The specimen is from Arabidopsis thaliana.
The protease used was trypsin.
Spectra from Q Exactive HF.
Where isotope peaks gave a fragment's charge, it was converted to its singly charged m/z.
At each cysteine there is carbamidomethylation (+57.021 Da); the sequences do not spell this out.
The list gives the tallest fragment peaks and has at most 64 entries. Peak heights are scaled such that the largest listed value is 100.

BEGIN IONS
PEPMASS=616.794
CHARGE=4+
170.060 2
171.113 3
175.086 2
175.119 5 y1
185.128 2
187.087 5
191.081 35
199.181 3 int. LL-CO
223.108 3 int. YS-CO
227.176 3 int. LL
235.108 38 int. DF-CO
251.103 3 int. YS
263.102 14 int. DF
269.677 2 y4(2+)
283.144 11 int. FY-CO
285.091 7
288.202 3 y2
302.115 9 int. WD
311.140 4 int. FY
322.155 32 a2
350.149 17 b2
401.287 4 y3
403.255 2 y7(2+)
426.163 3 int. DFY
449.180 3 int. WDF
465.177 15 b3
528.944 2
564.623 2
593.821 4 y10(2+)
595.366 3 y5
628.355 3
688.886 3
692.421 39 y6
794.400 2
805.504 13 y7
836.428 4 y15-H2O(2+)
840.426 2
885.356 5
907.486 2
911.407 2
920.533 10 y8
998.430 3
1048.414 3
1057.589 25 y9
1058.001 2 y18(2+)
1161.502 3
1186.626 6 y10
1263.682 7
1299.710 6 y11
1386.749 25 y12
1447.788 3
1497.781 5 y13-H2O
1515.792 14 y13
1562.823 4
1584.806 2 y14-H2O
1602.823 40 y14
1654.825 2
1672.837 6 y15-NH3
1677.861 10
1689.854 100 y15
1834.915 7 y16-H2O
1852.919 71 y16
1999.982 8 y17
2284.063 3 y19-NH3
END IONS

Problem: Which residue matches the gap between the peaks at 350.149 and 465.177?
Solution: Observed 115.028, residue mass 115.027, matched to aspartate (D).

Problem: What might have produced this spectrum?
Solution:
  YWDFYSSESLEHDLPGHLLR, 99%

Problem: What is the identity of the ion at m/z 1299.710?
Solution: The annotation at m/z 1299.710 is y11, which stands for the last 11 residues (LEHDLPGHLLR), charge 1+.

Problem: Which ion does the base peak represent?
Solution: m/z 1689.854 is identified as y15, representing the last 15 residues (SSESLEHDLPGHLLR), charge 1+.

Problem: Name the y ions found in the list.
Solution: y1, y2, y3, y4, y5, y6, y7, y8, y9, y10, y11, y12, y13, y14, y15, y16, y17 and y18.

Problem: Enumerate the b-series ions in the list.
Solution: b2 and b3.